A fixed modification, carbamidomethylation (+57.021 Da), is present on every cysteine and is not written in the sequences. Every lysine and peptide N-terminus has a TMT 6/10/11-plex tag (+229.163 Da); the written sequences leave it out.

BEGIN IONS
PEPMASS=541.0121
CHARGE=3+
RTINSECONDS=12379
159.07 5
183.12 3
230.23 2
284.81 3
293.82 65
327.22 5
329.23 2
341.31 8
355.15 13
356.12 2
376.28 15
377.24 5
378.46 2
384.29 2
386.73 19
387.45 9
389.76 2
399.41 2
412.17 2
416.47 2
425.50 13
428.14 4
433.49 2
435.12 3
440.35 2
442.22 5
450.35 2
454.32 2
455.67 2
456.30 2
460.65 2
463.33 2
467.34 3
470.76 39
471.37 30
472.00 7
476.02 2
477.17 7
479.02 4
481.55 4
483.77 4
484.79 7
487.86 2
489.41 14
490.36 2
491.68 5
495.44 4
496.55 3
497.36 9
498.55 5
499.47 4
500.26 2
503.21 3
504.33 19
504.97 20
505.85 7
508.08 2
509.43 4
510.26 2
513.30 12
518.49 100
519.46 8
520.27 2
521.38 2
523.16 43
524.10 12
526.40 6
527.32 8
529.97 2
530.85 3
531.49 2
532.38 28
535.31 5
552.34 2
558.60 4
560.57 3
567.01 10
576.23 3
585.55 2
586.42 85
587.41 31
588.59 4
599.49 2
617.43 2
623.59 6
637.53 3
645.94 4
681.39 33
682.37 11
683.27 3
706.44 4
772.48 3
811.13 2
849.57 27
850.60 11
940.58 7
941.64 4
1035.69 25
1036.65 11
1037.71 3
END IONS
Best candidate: LQPLPAWPIK (very strong)
Modifications: only the fixed ones
Molecular formula: C74[13C]8H131N15[15N]2O16
Calculated monoisotopic mass: 1620.0169 Da
Mass error: -1.5 ppm
Bond coverage: 7 of 9
From protein: Lysosomal Pro-X carboxypeptidase (Prcp, D4AA31)
Residues: 295-304
Residues whose order the peaks leave open: L1-P3
Annotation:
mz,ion
518.49,b7++
586.42,y3
293.82,y3++
470.76,y6++
681.39,b4
587.41,y3 13C
849.57,b6
1035.69,b7
386.73,y4++
376.28,y1
489.41,y2
425.50,b6++
682.37,b4 13C
850.60,b6 13C
1036.65,b7 13C
567.01,b8++
341.31,b4++
527.32,y7++
940.58,y6
377.24,y1 13C
159.07,Imm-W
941.64,y6 13C
772.48,y4
454.32,b2-NH3
389.76,b5++
490.36,y2 13C

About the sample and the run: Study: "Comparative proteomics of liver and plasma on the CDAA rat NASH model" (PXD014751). The specimen is from Rattus norvegicus. Digestion was done with trypsin. The peptide ions were fragmented by CID; the mass spectrometer was Orbitrap Fusion Lumos. Fragment m/z values are accurate only to about 0.5.